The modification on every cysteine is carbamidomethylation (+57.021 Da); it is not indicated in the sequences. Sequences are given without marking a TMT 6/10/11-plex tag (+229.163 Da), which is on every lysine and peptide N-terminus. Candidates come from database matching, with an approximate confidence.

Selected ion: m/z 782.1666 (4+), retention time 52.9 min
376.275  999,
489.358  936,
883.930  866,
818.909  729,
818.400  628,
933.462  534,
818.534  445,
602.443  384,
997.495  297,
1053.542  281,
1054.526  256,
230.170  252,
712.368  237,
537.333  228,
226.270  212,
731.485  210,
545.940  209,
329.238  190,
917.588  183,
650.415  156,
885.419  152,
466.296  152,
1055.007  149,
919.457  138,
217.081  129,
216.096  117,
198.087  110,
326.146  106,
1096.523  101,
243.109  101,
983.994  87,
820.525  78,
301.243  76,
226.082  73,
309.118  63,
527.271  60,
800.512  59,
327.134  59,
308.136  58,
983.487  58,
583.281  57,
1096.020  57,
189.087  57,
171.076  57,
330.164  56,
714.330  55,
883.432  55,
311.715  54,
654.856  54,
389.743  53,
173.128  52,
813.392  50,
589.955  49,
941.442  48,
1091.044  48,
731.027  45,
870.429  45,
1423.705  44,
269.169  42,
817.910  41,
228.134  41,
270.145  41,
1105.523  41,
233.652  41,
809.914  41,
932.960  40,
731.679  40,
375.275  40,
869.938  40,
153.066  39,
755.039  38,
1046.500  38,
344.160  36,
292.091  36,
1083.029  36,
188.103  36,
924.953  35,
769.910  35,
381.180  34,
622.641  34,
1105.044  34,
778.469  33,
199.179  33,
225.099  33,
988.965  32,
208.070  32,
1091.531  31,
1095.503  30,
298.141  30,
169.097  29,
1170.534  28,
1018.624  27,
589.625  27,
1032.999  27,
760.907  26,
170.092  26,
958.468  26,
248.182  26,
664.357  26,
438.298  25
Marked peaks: 376.28 y1, 489.36 y2, 602.44 y3, 731.49 y4, 818.53 y5, 917.59 y6, 1018.62 y7, 329.24 b1, 466.30 b2, 233.65 b2 2+, 537.33 b3, 269.17 b3 2+, 650.42 b4, 778.47 b5, 389.74 b5 2+, 1053.54 b7, 527.27 b7 2+, 654.86 b9 2+, 1423.71 b10, 712.37 b10 2+, 760.91 b11 2+, 818.40 b12 2+, 545.94 b12 3+, 883.93 b13 2+, 589.63 b13 3+, 933.46 b14 2+, 622.64 b14 3+, 997.50 b15 2+, 1054.53 b16 2+, 1105.04 b17 2+, 800.51 y5-H2O, 924.95 b14-NH3 2+, 988.97 b15-NH3 2+, 1096.02 b17-H2O 2+, 1096.52 b17-NH3 2+, 301.24 a1, 438.30 a2, 188.10 internal NT-CO, 189.09 internal SE-CO, 198.09 internal NT-H2O, 216.10 internal NT, 217.08 internal SE, 228.13 internal VQ, 243.11 internal QN, 330.16 internal SEL, 230.17 whole tag, 589.96 b13 3+ iso1, 818.91 b12 2+ iso1
Putative IDs: {"VHAIQCDVRDPDMVQNTVSELIK": "secure"}
Molecular formula: C128[13C]8H227N35[15N]2O42S2; Monoisotopic mass: 3124.6415 Da; Precursor mass error: -1.3 ppm; Explained intensity: 78%; Source protein: 2,4-dienoyl-CoA reductase [(3E)-enoyl-CoA-producing], mitochondrial (DECR1, Q16698); Position in protein: 111-133

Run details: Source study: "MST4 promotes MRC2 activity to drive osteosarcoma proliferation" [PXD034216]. Derived from Homo sapiens. Sample conditions: strain: SaOS-2; material: osteosarcoma cells; tmt mix: MST4 overexpression and empty vector control, three replicates each. Protease used: trypsin. The peptide ions were fragmented by HCD; the mass spectrometer was Orbitrap Fusion.